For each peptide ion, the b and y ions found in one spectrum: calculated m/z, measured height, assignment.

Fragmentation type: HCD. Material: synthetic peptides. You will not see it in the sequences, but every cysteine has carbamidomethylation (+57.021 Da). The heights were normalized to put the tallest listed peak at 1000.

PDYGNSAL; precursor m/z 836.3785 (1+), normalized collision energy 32
[705.284, 170] [b7]
[634.247, 270] [b6]
[547.215, 320] [b5]
[433.172, 350] [b4]
[376.150, 390] [b3]
[213.087, 1000] [b2]

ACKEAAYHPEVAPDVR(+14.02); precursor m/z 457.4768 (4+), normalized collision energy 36
[931.409, 120] [b8]
[896.484, 40] [y8]
[794.350, 60] [b7]
[770.348, 30] [b14^2]
[670.388, 10] [y6]
[631.287, 20] [b6]
[628.790, 20] [b11^2]
[579.256, 250] [b10^2]
[560.250, 30] [b5]
[514.735, 20] [b9^2]
[500.283, 320] [y4]
[489.213, 70] [b4]
[466.208, 110] [b8^2]
[443.208, 50] [b12^3]
[403.230, 290] [y3]
[386.506, 20] [b10^3]
[360.170, 20] [b3]
[288.203, 1000] [y2]
[250.645, 280] [y4^2]
[232.075, 110] [b2]
[189.135, 180] [y1]

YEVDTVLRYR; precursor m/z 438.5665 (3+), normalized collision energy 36
[976.510, 10] [b8]
[922.510, 40] [y7]
[807.484, 40] [y6]
[706.436, 30] [y5]
[607.367, 70] [y4]
[575.814, 370] [y9^2]
[511.293, 610] [y8^2]
[494.283, 30] [y3]
[461.759, 290] [y7^2]
[404.245, 1000] [y6^2]
[353.722, 60] [y5^2]
[338.182, 130] [y2]
[304.187, 40] [y4^2]
[293.113, 120] [b2]
[175.119, 230] [y1]

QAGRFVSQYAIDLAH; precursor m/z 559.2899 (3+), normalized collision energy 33
[1108.553, 20] [b10]
[1037.516, 20] [b9]
[1017.500, 10] [y9]
[874.453, 140] [b8]
[802.409, 130] [y7]
[774.402, 30] [y14^2]
[746.394, 90] [b7]
[738.883, 50] [y13^2]
[710.373, 10] [y12^2]
[659.362, 50] [b6]
[639.346, 260] [y6]
[568.309, 260] [y5]
[560.294, 20] [b5]
[519.262, 10] [b9^2]
[455.225, 300] [y4]
[437.730, 30] [b8^2]
[401.708, 10] [y7^2]
[373.701, 20] [b7^2]
[340.198, 150] [y3]
[330.185, 10] [b6^2]
[284.658, 30] [y5^2]
[228.116, 30] [y4^2]
[227.114, 320] [y2]
[207.116, 40] [b4^2]
[200.103, 20] [b2]
[156.077, 1000] [y1]

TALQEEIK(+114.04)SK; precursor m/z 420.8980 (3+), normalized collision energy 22
[975.511, 40] [y7]
[847.452, 330] [y6]
[785.404, 60] [b7]
[718.409, 170] [y5]
[672.320, 380] [b6]
[589.367, 540] [y4]
[580.320, 130] [y9^2]
[544.801, 610] [y8^2]
[543.277, 260] [b5]
[514.275, 10] [b8^2]
[488.259, 150] [y7^2]
[476.283, 1000] [y3]
[424.230, 20] [y6^2]
[414.235, 150] [b4]
[359.708, 20] [y5^2]
[295.187, 120] [y4^2]
[286.176, 120] [b3]
[238.645, 30] [y3^2]
[234.145, 370] [y2]
[173.092, 440] [b2]
[147.113, 40] [y1]

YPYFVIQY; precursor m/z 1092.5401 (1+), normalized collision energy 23
[929.477, 70] [y7]
[911.466, 750] [b7]
[832.424, 40] [y6]
[783.408, 1000] [b6]
[670.324, 820] [b5]
[669.361, 90] [y5]
[571.255, 220] [b4]
[522.292, 30] [y4]
[424.187, 60] [b3]
[423.224, 60] [y3]
[310.140, 50] [y2]
[261.123, 40] [b2]

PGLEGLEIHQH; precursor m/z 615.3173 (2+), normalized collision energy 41
[1132.575, 20] [y10]
[962.469, 30] [y8]
[946.499, 20] [b9]
[833.426, 70] [y7]
[809.440, 40] [b8]
[696.356, 140] [b7]
[663.321, 30] [y5]
[567.314, 80] [b6]
[534.278, 80] [y4]
[454.230, 60] [b5]
[421.194, 320] [y3]
[397.208, 150] [b4]
[284.135, 170] [y2]
[268.166, 310] [b3]
[156.077, 420] [y1]
[155.081, 1000] [b2]